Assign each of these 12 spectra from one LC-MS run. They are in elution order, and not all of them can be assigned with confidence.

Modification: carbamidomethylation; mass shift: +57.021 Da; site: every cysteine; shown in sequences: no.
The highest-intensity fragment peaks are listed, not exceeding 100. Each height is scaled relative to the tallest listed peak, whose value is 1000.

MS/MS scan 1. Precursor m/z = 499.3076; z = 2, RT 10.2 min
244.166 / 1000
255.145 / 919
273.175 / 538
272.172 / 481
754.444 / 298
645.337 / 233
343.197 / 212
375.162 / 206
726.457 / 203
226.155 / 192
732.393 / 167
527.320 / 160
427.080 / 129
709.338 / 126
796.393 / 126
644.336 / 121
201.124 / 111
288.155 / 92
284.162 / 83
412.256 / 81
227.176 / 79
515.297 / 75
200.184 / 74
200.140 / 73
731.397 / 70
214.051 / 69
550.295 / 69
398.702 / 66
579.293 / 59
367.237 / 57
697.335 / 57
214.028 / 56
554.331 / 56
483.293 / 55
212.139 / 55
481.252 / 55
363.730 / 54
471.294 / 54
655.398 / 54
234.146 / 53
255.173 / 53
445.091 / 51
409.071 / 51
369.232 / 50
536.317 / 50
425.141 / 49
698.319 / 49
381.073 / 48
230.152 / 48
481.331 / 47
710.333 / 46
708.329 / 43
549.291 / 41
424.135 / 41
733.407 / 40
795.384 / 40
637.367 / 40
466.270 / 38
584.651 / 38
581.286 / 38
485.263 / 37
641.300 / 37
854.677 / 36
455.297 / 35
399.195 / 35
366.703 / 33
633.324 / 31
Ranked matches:
1) K(+72.02)AAKPSVPK 90%
Peak identities: 226.155 -> y2-H2O | 244.166 -> y2 | 284.162 -> internal-PSV | 343.197 -> b3 | 363.730 -> y7++ | 412.256 -> y4-H2O | 471.294 -> b4 | 527.320 -> y5 | 637.367 -> b6-H2O | 726.457 -> y7 | 754.444 -> b7

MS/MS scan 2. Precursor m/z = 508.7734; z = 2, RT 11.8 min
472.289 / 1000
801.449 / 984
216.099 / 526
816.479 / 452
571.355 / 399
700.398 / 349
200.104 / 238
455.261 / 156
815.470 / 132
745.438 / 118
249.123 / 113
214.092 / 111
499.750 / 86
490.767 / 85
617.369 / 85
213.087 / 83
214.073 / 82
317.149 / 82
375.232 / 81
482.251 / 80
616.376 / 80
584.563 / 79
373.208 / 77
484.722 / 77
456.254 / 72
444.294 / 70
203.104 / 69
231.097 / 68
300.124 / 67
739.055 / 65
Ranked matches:
1) SQTEVPK(+72.02)R 75%
Peak identities: 203.104 -> internal-TE-CO | 213.087 -> internal-TE-H2O | 216.099 -> b2 | 231.097 -> internal-TE | 300.124 -> b3-NH3 | 317.149 -> b3 | 375.232 -> y2 | 455.261 -> y3-NH3 | 456.254 -> y7-H2O++ | 472.289 -> y3 | 571.355 -> y4 | 700.398 -> y5 | 801.449 -> y6

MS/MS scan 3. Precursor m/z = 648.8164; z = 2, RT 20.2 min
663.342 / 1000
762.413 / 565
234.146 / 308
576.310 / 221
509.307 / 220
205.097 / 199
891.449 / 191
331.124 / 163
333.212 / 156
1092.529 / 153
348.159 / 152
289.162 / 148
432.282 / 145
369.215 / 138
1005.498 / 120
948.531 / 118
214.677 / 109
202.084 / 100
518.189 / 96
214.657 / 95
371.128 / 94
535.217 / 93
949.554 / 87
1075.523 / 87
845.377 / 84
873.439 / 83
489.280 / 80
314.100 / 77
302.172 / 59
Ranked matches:
1) GFSNEVSSK(+72.02)NR 75%
Peak identities: 202.084 -> internal-SN | 205.097 -> b2 | 289.162 -> y2 | 331.124 -> internal-SNE | 489.280 -> y3 | 518.189 -> b5-NH3 | 535.217 -> b5 | 576.310 -> y4 | 663.342 -> y5 | 762.413 -> y6 | 873.439 -> y7-H2O | 891.449 -> y7 | 1005.498 -> y8 | 1092.529 -> y9

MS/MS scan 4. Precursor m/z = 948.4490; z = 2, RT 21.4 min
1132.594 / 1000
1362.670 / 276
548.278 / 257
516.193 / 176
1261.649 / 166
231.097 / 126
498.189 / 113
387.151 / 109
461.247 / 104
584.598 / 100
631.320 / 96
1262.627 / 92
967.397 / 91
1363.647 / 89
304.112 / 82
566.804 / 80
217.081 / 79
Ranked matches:
1) TSDTETEPSK(+72.02)TVSTANR 35%
Peak identities: 217.081 -> internal-DT | 231.097 -> internal-TE | 304.112 -> b3 | 387.151 -> b4-H2O | 461.247 -> y4 | 516.193 -> b5-H2O | 548.278 -> y5 | 566.804 -> y10++ | 631.320 -> y11++ | 1132.594 -> y10 | 1261.649 -> y11 | 1362.670 -> y12

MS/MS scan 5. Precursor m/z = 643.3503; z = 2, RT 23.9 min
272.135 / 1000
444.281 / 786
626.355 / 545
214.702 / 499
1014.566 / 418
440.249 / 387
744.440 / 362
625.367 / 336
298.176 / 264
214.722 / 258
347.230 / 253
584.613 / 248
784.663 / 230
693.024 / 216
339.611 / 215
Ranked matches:
1) RDPPFQTPK(+72.02)K 35%
2) RDPPFQTPKK(+72.02) 5%
The peaks do not settle the modification site.
Peak identities (best match): 272.135 -> b2 | 298.176 -> internal-PK(+72.02) | 347.230 -> y2 | 444.281 -> y3 | 1014.566 -> y8

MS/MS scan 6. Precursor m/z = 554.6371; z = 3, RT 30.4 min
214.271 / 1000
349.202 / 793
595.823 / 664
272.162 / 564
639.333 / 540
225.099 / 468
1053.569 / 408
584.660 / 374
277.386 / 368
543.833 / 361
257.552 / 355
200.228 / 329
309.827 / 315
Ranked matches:
1) SALLSHQDIHNK(+72.02)VK 25%
2) SALLSHQDIHNKVK(+72.02) 10%
The peaks do not settle the modification site.
Peak identities (best match): 225.099 -> internal-SH | 272.162 -> b3 | 349.202 -> y5++ | 595.823 -> y9++ | 639.333 -> y10++ | 1053.569 -> y8

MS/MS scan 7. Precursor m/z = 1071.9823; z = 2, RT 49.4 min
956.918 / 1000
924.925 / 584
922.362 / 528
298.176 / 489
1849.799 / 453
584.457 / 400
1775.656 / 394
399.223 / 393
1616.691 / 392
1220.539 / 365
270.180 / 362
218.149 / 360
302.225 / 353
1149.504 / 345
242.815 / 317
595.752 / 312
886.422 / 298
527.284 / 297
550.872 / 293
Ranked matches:
1) TQPK(+72.02)TM(+15.99)FAQVESDDEEAK picked at isotope +1 40%
Peak identities: 218.149 -> y2 | 399.223 -> internal-PK(+72.02)T | 527.284 -> b4 | 922.362 -> y8 | 924.925 -> y16-CH4SO++ | 956.918 -> y16++ | 1149.504 -> y10 | 1220.539 -> y11

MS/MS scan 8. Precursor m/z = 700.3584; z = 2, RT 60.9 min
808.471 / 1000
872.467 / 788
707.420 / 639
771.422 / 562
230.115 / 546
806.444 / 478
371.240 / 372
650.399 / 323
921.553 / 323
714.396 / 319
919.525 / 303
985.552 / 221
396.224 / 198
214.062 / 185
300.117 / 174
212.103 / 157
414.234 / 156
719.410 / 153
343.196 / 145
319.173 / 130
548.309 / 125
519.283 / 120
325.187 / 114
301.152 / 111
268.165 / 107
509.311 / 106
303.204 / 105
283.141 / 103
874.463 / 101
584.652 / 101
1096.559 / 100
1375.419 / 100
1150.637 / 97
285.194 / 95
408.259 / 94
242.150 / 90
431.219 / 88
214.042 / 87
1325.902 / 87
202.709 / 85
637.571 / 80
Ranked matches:
1) ESTYLSSLK(+72.02)GSR 40%
Peak identities: 300.117 -> b3-H2O | 319.173 -> y3 | 519.283 -> y4 | 719.410 -> y6 | 806.444 -> y7 | 919.525 -> y8

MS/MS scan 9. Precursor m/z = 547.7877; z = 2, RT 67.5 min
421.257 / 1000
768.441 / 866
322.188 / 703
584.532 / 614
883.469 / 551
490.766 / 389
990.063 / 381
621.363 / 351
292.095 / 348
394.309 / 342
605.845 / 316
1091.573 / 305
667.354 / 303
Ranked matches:
1) NPDFK(+72.02)VFR 90%
Peak identities: 322.188 -> y2 | 421.257 -> y3 | 490.766 -> y7++ | 768.441 -> y5 | 883.469 -> y6

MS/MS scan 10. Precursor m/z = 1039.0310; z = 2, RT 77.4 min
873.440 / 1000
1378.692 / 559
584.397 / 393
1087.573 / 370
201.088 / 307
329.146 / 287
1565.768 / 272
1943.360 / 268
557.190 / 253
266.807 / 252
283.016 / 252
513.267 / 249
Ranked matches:
1) AEQLASVQYTLPK(+72.02)TAGGDR 35%
Peak identities: 201.088 -> b2 | 329.146 -> b3 | 513.267 -> b5 | 873.440 -> y8 | 1087.573 -> y10 | 1378.692 -> y12

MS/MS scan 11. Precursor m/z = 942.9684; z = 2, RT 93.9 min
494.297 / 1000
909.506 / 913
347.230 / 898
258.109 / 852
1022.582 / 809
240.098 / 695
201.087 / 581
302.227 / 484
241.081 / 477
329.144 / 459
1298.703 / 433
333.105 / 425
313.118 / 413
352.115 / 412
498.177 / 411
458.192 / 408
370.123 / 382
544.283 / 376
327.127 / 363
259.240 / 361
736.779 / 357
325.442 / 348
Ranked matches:
1) AEQEEEFISNTLFK(+72.02)K 80%
2) AEQEEEFISNTLFKK(+72.02) 5%
The peaks do not settle the modification site.
Peak identities (best match): 201.087 -> b2 | 240.098 -> internal-EQ-H2O | 258.109 -> internal-EQ | 329.144 -> b3 | 347.230 -> y2 | 458.192 -> b4 | 494.297 -> y3 | 909.506 -> y7 | 1022.582 -> y8 | 1298.703 -> y10

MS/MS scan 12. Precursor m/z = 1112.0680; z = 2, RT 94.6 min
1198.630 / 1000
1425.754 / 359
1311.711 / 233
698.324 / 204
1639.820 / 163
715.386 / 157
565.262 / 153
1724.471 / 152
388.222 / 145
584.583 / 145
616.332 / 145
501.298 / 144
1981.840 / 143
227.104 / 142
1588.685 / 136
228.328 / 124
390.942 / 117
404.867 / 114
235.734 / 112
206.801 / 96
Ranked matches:
1) AEGPEVDVNLPK(+72.02)ADVDISGPK picked at isotope +1 40%
Peak identities: 227.104 -> internal-PE | 388.222 -> y4 | 501.298 -> y5 | 565.262 -> b6-H2O | 616.332 -> y6 | 715.386 -> y7 | 1198.630 -> y11 | 1311.711 -> y12 | 1425.754 -> y13

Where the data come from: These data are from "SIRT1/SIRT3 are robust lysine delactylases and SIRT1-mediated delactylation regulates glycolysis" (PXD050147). Sampled organism(s): Homo sapiens. HepG2 cell lysates were digested in solution with trypsin. Peptides were enriched with pan anti-Kla or pan anti-Kac antibody beads in NETN buffer, eluted with 0.1% TFA, and analysed label-free on a Q Exactive HF. Sample details: strain: HepG2; material: cells; health: hepatoblastoma; genotype: SIRT1 knockout; extract: lysine lactylation peptide enrichment (pan anti-Kla). Peptides were produced with trypsin as the protease. Setup: Q Exactive HF, HCD.